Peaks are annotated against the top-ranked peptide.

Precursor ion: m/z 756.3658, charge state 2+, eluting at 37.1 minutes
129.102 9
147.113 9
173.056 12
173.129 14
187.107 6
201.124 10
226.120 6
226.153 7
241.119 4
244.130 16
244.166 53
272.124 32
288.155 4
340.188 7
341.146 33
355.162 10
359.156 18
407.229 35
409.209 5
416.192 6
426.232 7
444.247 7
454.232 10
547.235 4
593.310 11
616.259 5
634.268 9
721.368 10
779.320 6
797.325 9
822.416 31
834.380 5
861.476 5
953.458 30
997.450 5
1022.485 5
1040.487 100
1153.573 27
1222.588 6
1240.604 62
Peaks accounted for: 129.102 [y1-H2O], 147.113 [y1], 173.056 [b2], 173.129 [int. SL-CO], 187.107 [int. VS], 201.124 [int. SL], 226.153 [y2-H2O], 244.130 [a3], 244.166 [y2], 272.124 [b3], 288.155 [int. SLS], 341.146 [b4-H2O], 359.156 [b4], 407.229 [y3], 416.192 [int. TQW], 454.232 [b5-H2O], 547.235 [int. MTQW], 593.310 [y4], 721.368 [y5], 822.416 [y6], 953.458 [y7], 1022.485 [y8-H2O], 1040.487 [y8], 1153.573 [y9], 1222.588 [y10-H2O], 1240.604 [y10]
Proposed sequence: DGVSLSMTQWYPK, secure, 99%
Modifications: none; Formula: C68H102N16O21S; Mass error: +2.9 ppm; Share of listed intensity explained: 86%; Cleavages seen: 11 of 12; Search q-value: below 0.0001; Protein match: Peptidase M1 membrane alanine aminopeptidase (Celly_1304, F0RH91); Residues: 172-184; Precursor neutral mass: 1510.717 Da; Residues whose order the peaks leave open: D1-G2

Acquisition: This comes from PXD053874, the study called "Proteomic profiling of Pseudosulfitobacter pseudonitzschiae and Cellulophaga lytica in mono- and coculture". The study covers Cellulophaga lytica and Pseudosulfitobacter pseudonitzschiae. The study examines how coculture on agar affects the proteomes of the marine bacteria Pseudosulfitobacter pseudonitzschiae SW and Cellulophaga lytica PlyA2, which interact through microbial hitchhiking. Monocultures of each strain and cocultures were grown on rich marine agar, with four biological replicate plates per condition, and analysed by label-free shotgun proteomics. Experimental condition: material: cells from agar colonies; medium: RMAR agar (1.2% agar). Digestion enzyme: trypsin. Data were collected with HCD fragmentation on Orbitrap Exploris 480.